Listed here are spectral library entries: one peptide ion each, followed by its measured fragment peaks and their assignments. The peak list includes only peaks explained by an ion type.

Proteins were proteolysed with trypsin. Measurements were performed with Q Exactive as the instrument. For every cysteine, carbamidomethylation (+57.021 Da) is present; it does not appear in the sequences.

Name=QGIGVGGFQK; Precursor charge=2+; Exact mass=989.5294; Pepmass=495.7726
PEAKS
536.285  1000 y5
692.370  693 y7
129.103  661 y1-H2O
101.072  564 a1
282.145  432 b3-NH3
120.081  432 immonium F
339.166  353 b4-NH3
147.113  316 y1
186.088  293 b2
258.145  286 y2-NH3
486.767  285 precursor-H2O²⁺
168.077  256 b2-H2O
551.299  207 b7-H2O
130.087  197 y1-NH3
257.161  182 y2-H2O
698.364  151 b8-H2O
635.352  150 y6
275.173  147 y2
805.459  136 y8
299.172  133 b3
479.260  131 y4
405.209  131 y3-NH3
862.480  121 y9
169.062  74 b2-NH3
281.163  73 b3-H2O
158.093  70 a2
262.119  66 internal-GGF
338.183  65 b4-H2O
716.372  64 b8
827.403  57 b9-NH3
422.242  57 y3
P(correct): 0.99

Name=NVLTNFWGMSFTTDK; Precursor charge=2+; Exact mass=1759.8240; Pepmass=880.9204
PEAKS
186.123  1000 a2
214.118  618 b2
886.390  500 y8
1072.474  438 y9
120.081  257 immonium F
464.235  149 y4
327.203  142 b3
1333.599  140 y11
159.091  134 immonium W
611.303  125 y5
1547.712  117 y13
698.333  106 y6
147.113  105 y1
129.102  103 y1-H2O
P(correct): 0.99

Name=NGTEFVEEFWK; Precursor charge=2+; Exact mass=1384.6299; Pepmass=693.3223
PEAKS
120.081  1000 immonium F
129.102  722 y1-H2O
333.192  677 y2
984.481  648 y7
255.108  646 b3-H2O
738.344  560 y5
159.092  546 immonium W
130.086  435 y1-NH3
837.414  428 y6
480.260  427 y3
147.113  280 y1
172.072  275 b2
1113.519  239 y8
273.120  236 b3
609.298  233 y4
256.092  172 b3-NH3
102.055  171 immonium E
P(correct): 0.99

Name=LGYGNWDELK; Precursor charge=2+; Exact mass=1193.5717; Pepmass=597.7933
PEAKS
136.076  1000 immonium Y
861.411  312 y7
1081.494  293 y9
147.113  178 y1
129.102  174 y1-H2O
171.113  154 b2
1024.478  148 y8
504.264  120 y4
143.118  112 a2
690.338  100 y5
193.097  98 internal-GY-CO
260.197  91 y2
804.381  87 y6
159.092  80 immonium W
221.093  44 internal-GY
130.087  44 y1-NH3
389.237  40 y3
172.071  40 internal-GN
431.157  29 internal-WDE
371.230  28 y3-H2O
335.136  24 internal-YGN
P(correct): 0.99